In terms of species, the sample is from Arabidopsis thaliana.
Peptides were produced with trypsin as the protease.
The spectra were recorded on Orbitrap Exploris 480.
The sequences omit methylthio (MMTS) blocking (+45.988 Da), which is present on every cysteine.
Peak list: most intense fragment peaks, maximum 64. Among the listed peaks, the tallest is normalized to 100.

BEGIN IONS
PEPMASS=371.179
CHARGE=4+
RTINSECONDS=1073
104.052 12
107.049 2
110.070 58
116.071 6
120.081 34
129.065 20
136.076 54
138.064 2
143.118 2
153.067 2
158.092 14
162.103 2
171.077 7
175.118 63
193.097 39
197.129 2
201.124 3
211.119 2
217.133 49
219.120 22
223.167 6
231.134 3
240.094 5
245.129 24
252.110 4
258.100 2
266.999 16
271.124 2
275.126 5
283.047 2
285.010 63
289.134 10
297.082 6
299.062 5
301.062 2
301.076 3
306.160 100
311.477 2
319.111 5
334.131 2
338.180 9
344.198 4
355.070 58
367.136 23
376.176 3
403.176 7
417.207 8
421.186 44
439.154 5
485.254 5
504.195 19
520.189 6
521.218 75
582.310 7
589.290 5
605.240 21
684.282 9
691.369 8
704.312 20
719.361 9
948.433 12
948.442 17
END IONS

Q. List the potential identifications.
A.
#1 PFVTHHNDLDMR (prob. 99%)

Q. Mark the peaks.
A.
104.052	M immonium
110.070	H immonium
120.081	F immonium
158.092	y_1-NH3
175.118	y_1
201.124	int. VT
217.133	a_2
245.129	b_2
252.110	int. HN
275.126	int. HH
289.134	y_2-NH3
306.160	y_2
338.180	int. VTH
344.198	b_3
367.136	int. HND
403.176	y_3-H2O
417.207	b_7++
421.186	y_3
485.254	int. FVTH
504.195	int. HHND
582.310	b_5
691.369	a_6
719.361	b_6
948.433	b_8

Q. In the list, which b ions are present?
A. b2, b3, b5, b6, b7 and b8.

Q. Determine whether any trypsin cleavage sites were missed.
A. Zero missed sites.

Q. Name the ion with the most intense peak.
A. m/z 306.160 corresponds to y_2, i.e. the last 2 residues (MR), charge 1+.